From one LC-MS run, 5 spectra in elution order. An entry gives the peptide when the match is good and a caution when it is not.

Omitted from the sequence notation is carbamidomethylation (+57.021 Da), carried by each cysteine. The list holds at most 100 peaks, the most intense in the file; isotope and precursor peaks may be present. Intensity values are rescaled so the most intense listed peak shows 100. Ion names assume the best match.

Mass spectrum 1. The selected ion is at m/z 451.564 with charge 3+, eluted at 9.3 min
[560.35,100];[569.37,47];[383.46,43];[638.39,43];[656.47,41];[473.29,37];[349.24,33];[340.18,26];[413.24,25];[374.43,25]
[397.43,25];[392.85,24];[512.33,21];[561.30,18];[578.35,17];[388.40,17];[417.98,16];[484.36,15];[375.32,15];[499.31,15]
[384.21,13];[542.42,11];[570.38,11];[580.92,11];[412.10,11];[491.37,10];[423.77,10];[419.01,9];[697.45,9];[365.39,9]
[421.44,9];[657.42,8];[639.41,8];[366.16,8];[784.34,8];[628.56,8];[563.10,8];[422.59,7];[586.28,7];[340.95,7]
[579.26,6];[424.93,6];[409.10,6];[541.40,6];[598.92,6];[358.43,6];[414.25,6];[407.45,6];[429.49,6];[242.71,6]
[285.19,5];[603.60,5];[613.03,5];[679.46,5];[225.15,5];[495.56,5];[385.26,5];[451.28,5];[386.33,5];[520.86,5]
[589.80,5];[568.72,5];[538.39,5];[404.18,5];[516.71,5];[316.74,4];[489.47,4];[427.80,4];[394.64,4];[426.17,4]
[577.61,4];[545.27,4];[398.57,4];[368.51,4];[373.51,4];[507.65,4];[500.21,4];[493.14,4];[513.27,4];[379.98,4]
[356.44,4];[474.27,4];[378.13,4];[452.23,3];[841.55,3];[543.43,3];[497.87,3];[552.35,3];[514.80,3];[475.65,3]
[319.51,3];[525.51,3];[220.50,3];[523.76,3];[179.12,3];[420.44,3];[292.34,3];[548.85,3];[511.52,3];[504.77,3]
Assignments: 349.24 is y6²⁺ | 388.40 is b9-H2O²⁺ | 392.85 is y7²⁺ | 397.43 is b9²⁺ | 413.24 is b5 | 414.25 is b5 isotope | 421.44 is y8²⁺ | 473.29 is y4 | 474.27 is y4 isotope | 484.36 is b11²⁺ or a6 | 499.31 is y10²⁺ | 512.33 is b6 | 513.27 is b6 isotope | 560.35 is y5 | 561.30 is y5 isotope | 569.37 is b7 | 570.38 is b7 isotope | 580.92 is b13-H2O²⁺ | 638.39 is b8-H2O | 639.41 is b8-H2O isotope | 656.47 is b8 | 657.42 is b8 isotope | 697.45 is y6 | 784.34 is y7
Candidate sequences:
- RAGAGVGSHSST(-h2o)QR: uncertain
- RAGAGVGSHS(-h2o)STQR: outside chance
- RAGAGVGSHSS(-h2o)TQR: outside chance

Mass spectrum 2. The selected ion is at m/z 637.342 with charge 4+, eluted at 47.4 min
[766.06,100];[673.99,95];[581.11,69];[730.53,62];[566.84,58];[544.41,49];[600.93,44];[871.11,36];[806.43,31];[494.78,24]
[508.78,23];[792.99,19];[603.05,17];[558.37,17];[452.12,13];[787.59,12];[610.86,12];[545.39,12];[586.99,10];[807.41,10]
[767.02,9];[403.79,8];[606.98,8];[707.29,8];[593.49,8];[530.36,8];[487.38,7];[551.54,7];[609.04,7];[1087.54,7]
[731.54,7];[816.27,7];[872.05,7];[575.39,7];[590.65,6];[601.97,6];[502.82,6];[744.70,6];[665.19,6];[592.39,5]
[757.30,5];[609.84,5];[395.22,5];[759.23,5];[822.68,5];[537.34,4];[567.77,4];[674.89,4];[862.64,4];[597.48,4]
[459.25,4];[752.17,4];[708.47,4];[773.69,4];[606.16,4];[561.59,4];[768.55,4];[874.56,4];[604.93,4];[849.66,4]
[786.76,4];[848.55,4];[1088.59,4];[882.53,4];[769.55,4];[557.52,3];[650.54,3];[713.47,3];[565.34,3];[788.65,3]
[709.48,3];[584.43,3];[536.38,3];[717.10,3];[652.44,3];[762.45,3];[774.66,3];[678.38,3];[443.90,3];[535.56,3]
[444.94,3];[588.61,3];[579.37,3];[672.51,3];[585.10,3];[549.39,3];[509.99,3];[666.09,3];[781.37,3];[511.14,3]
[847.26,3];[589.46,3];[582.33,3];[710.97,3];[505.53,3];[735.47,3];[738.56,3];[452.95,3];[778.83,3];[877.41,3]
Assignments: 403.79 is b8²⁺ | 452.12 is b9²⁺ | 508.78 is b10²⁺ | 544.41 is b11²⁺ | 558.37 is y5-H2O | 565.34 is b6 | 566.84 is y10²⁺ | 581.11 is y16³⁺ | 600.93 is b12²⁺ | 673.99 is y12²⁺ | 678.38 is b7 | 730.53 is y13²⁺ | 766.06 is y14²⁺ | 792.99 is y22³⁺ | 806.43 is b8 | 807.41 is b8 isotope | 871.11 is y16²⁺ | 1087.54 is b11 | 1088.59 is b11 isotope
Candidate sequences:
- VAAGHELQPLAIVDQ(deam)RPSSRASSR: outside chance
- VAAGHELQPLAIVDQR(cit)PSSRASSR: outside chance
- VAAGHELQPLAIVDQRPSSR(cit)ASSR: outside chance

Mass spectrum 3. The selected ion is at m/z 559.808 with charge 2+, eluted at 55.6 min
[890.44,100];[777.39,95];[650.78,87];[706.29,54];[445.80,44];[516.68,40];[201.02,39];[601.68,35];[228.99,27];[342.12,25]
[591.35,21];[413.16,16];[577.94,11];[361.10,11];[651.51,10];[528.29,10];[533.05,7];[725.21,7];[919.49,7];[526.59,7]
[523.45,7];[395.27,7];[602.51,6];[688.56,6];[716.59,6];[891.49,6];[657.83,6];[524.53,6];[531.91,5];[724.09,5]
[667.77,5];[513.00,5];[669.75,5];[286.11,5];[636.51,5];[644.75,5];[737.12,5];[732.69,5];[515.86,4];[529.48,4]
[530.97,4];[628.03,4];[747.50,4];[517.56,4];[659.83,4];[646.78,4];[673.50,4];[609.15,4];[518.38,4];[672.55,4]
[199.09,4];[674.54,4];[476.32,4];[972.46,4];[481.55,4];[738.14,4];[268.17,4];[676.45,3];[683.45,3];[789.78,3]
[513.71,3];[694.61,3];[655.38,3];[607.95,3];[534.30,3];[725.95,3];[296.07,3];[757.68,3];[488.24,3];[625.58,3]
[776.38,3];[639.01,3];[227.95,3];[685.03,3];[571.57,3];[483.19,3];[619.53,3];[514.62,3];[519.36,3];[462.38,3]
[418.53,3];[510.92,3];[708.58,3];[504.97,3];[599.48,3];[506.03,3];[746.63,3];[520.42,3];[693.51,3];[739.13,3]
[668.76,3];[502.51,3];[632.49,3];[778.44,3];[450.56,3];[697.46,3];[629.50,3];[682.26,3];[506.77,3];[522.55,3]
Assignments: 201.02 is a2 | 228.99 is b2 | 342.12 is b3 | 413.16 is b4 | 445.80 is y8²⁺ | 528.29 is b5 | 529.48 is b5 isotope | 591.35 is y5 | 706.29 is y6 | 777.39 is y7 | 778.44 is y7 isotope | 890.44 is y8 | 891.49 is y8 isotope | 972.46 is b9
Candidate sequences:
- N(deam)IIADPVTFK: secure
Elemental formula: C52H83N11O16 | Matched intensity: 47% | Backbone bonds with an ion: 5 of 9

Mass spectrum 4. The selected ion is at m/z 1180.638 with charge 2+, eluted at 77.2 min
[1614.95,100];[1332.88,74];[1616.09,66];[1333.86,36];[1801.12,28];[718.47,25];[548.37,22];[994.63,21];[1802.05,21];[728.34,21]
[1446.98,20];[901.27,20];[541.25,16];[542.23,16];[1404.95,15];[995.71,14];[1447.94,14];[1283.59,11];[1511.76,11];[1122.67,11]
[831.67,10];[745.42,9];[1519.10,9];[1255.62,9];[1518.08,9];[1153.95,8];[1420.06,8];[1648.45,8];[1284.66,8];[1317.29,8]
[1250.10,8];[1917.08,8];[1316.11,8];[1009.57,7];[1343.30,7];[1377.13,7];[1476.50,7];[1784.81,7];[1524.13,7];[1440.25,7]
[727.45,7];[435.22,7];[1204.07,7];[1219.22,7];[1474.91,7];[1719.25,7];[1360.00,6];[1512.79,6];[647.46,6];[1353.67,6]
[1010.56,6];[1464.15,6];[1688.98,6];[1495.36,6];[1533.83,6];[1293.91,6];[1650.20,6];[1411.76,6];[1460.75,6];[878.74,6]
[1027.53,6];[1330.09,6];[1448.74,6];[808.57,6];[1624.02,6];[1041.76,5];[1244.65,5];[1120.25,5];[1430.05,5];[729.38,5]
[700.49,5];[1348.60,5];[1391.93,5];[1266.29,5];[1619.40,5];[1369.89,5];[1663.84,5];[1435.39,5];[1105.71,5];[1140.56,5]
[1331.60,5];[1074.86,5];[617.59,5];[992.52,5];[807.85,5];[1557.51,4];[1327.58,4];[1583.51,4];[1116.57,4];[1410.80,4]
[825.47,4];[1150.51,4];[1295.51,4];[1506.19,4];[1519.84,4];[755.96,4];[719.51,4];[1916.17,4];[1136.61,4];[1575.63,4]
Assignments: 435.22 is y3 | 541.25 is b5-H2O | 548.37 is y4 | 647.46 is y5 | 700.49 is y6-H2O | 718.47 is y6 | 719.51 is y6 isotope | 727.45 is b6-H2O | 728.34 is b6-NH3 | 729.38 is b6-NH3 isotope | 745.42 is b6 | 825.47 is b7-NH3 | 831.67 is y7 | 901.27 is y15²⁺ | 994.63 is y8 | 995.71 is y8 isotope | 1009.57 is b9-H2O | 1027.53 is b9 | 1105.71 is y9-NH3 | 1122.67 is y9 | 1332.88 is y11 | 1333.86 is y11 isotope | 1446.98 is y12 | 1447.94 is y12 isotope | 1511.76 is b13-NH3 | 1512.79 is b13-NH3 isotope | 1518.08 is y13 | 1519.10 is y13 isotope | 1614.95 is y14 | 1616.09 is y14 isotope | 1801.12 is y15 | 1802.05 is y15 isotope | 1916.17 is y16
Candidate sequences:
- QPAFDWPANPLQYIAVLFLR as its M+1 isotope: secure
Elemental formula: C115H167N27O27 | Matched intensity: 60% | Backbone bonds with an ion: 13 of 19 | Protein: Small ribosomal subunit protein mS39 (Ptcd3, Q14C51)

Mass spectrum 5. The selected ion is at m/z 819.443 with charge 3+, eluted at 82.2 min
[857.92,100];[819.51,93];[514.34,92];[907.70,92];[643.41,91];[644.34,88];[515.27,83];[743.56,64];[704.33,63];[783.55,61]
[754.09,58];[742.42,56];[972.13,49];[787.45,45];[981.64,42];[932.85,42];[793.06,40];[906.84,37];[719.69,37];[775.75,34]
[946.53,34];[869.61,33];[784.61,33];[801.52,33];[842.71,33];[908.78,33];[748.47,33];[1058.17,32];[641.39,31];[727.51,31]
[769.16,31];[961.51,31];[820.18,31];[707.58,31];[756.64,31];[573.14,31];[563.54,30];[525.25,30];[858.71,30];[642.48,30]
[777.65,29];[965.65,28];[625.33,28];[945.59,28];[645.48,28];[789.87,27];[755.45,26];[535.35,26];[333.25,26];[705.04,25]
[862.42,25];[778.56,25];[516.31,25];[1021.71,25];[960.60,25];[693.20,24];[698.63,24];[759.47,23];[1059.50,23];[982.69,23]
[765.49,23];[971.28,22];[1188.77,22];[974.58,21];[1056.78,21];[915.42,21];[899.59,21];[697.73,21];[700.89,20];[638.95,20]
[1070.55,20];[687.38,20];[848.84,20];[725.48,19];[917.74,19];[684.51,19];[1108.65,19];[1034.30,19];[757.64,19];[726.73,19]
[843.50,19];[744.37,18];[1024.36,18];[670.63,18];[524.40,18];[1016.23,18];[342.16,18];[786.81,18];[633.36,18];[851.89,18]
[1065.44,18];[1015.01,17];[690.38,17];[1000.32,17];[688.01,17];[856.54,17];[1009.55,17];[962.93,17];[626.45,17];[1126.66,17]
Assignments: 514.34 is y5 | 525.25 is b6-H2O | 643.41 is y6 | 742.42 is y7 | 755.45 is b8 | 801.52 is b17²⁺ | 857.92 is b18²⁺ | 869.61 is b9 | 907.70 is b19²⁺ | 972.13 is b20²⁺ | 1021.71 is b11-H2O | 1126.66 is b12
Candidate sequences:
- DGAVSLVINLGSGAFEAIVEPVNGK: outside chance
- NGAVSLVINLGSGAFEALVEPVN(deam)GK: outside chance
- NGAVSLVIN(deam)LGSGAFEALVEPVNGK: outside chance

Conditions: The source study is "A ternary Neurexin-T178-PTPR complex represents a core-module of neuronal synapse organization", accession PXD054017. Species in the dataset: Mus musculus and Rattus norvegicus. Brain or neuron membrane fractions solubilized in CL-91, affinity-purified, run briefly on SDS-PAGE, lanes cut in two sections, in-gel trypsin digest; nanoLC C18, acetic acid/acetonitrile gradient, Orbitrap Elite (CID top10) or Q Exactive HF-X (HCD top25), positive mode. Sample details: material: brain membrane fraction; treatment: affinity purification with anti-NRX1-3; method: Orbitrap Elite, CID top10. Proteins were proteolysed with trypsin. Fragments were measured at unit resolution, so match them within 0.5 m/z.